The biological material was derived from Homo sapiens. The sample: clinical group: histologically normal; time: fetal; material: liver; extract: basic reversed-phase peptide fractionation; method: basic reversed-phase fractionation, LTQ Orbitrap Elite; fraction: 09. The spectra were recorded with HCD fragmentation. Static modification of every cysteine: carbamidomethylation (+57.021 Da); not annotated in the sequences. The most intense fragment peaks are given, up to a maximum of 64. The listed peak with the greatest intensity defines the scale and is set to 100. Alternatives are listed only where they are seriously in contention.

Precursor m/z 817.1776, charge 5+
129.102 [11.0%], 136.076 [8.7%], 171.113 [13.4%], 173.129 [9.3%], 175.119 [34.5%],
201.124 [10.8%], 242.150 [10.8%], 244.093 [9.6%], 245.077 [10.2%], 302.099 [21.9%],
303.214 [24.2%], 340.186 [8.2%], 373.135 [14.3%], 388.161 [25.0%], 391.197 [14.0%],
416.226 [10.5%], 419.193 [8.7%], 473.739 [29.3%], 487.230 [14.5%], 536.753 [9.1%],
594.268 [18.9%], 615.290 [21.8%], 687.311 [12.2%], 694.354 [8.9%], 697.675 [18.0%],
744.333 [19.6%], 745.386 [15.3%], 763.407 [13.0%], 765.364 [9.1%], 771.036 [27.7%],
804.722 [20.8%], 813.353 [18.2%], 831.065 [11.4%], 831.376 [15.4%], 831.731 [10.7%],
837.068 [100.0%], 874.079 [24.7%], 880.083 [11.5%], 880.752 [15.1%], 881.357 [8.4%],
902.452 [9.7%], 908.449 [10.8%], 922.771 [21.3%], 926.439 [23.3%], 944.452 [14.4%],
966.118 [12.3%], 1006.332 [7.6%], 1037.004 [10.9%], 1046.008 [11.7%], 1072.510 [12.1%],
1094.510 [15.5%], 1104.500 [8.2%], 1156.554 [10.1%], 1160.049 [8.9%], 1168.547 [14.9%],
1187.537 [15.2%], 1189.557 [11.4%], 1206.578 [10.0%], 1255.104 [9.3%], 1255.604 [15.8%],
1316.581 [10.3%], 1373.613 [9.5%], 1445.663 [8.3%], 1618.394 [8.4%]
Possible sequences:
* SYHVQESLQDEGAEPTGYSAELSSEGIRDDRNEEKR [0.99]
PTMs: none; Formula: C168H261N51O68; Monoisotopic mass: 4080.8533 Da; Precursor mass error: -0.4 ppm; Matched intensity: 74%; Backbone bonds with an ion: 21 of 35; Source protein: Ezrin (EZR, P15311); Taxon: Homo sapiens; Order not shown by the fragments: S1-H3, G17-Y18, S19-E21, L22-E25, G26-D29, R31-E34
Matched peaks: 136.076 Y immonium; 171.113 internal-GI; 173.129 internal-SL-CO; 175.119 y1; 201.124 internal-SL; 242.150 internal-LQ; 244.093 internal-QD; 245.077 internal-DE; 302.099 internal-DEG; 303.214 y2; 373.135 internal-QDE; 388.161 b3; 416.226 y6^2; 419.193 internal-PTGY; 473.739 y7^2; 487.230 b4; 536.753 b9^2; 594.268 b10^2; 615.290 b5; 687.311 b12^2; 694.354 y11^2; 697.675 y18^3; 744.333 b6; 771.036 y20^3; 804.722 y21^3; 813.353 b7-H2O; 831.376 b7; 837.068 y22^3; 880.083 y23^3; 902.452 y15^2; 922.771 y25^3; 926.439 b8-H2O; 944.452 b8; 1037.004 y18-H2O^2; 1046.008 y18^2; 1072.510 b9; 1187.537 b10; 1206.578 y21^2; 1255.104 y22^2; 1255.604 y22^2 13C; 1316.581 b11; 1373.613 b12